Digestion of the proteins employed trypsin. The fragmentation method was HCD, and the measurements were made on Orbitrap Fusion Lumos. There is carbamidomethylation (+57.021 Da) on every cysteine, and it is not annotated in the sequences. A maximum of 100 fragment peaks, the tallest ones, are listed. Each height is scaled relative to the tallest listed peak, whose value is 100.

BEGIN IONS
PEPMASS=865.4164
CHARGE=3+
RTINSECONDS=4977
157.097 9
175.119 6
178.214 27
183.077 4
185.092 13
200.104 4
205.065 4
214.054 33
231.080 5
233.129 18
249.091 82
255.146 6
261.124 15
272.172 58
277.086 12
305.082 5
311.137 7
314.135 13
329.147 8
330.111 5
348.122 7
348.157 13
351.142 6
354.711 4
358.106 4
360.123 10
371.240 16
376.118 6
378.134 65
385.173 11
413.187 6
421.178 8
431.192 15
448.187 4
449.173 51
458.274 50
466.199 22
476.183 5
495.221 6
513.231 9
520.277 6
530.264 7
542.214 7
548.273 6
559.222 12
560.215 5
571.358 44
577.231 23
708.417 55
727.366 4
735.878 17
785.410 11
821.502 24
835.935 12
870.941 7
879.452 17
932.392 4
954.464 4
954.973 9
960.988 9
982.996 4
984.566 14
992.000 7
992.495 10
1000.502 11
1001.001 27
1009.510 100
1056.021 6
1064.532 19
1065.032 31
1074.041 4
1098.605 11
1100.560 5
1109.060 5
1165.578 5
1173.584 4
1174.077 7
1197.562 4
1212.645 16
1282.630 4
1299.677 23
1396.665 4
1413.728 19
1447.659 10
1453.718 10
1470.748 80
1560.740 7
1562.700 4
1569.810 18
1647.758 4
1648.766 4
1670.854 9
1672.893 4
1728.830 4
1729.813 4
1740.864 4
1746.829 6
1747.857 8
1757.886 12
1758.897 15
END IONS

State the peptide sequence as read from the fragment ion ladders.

The neutral mass calculated from the precursor m/z 865.4164 and charge 3+ is 2593.227 Da.

y series, C-terminal end first, starting from the mass of water plus a proton (19.018):
y1 175.119: +156.101 = R
y2 272.172: +97.053 = P
y3 371.240: +99.068 = V
y4 458.274: +87.034 = S
y5 571.358: +113.084 = L/I
y6 708.417: +137.059 = H
y7 821.502: +113.085 = L/I
y8 984.566: +163.064 = Y
y9 1098.605: +114.039 = N
y10 1212.645: +114.040 = N
y11 1299.677: +87.032 = S
y12 1413.728: +114.051 = N
y13 1470.748: +57.020 = G
y14 1569.810: +99.062 = V
y15 1670.854: +101.044 = T
y16 1757.886: +87.032 = S
Beyond the last y ion, up to the whole peptide (MH+): 836.35 = an unassigned stretch

For the b series, read from the N-terminus and start from a proton (1.007):
b2 249.091: +248.084 = possibly M(+15.99) + T
b3 378.134: +129.043 = E
b4 449.173: +71.039 = A
b5 577.231: +128.058 = Q

Across the two ladders, b 577.231 to the complement of y 1757.886: 260.12 = possibly L/I + M(+15.99), or P + Y

These steps get as far as <gap 248.084>EAQ<gap 260.12>STVGNSNNYLHLSVPR, leaving the gaps open. L stands for leucine or isoleucine, which have the same mass.

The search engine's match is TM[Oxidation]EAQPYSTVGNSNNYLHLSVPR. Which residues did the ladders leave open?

TM[Oxidation] accounts for the 248.084 gap (calc. 248.083).
PY accounts for the 260.12 gap (calc. 260.116).
Total: 2593.223 Da calculated, 2593.227 Da from the precursor.

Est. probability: 0.99
Fragment assignments: int VG (157.097), y1 (175.119), b2-CH4SO (185.092), int AQ (200.104), b2-H2O (231.080), int PY-CO (233.129), b2 (249.091), y2-NH3 (255.146), int PY (261.124), y2 (272.172), int M[Oxidation]E (277.086), int EAQ-H2O (311.137), b3-CH4SO (314.135), int EAQ (329.147), int M[Oxidation]EA-H2O (330.111), int M[Oxidation]EA (348.122), int PYS (348.157), y6++ (354.711), b3-H2O (360.123), y3 (371.240), b3 (378.134), b4-CH4SO (385.173), a4 (421.178), b4 (449.173), y4 (458.274), int M[Oxidation]EAQ (476.183), b5-CH4SO (513.231), int PYSTV (548.273), b5-H2O (559.222), y5 (571.358), b5 (577.231), y6 (708.417), y13-NH3++ (727.366), y13++ (735.878), y14++ (785.410), y7 (821.502), y15++ (835.935), y16-NH3++ (870.941), y16++ (879.452), y17++ (960.988), y8 (984.566), y18-H2O++ (1000.502), y18-NH3++ (1001.001), y18++ (1009.510), y19-H2O++ (1064.532), y19-NH3++ (1065.032), y9 (1098.605), y20++ (1109.060), y21++ (1173.584), y21++ 13C (1174.077), y10 (1212.645), y11 (1299.677), y12 (1413.728), y13-NH3 (1453.718), y13 (1470.748), y14 (1569.810), y15 (1670.854), y16-NH3 (1740.864), y16 (1757.886), y16 13C (1758.897)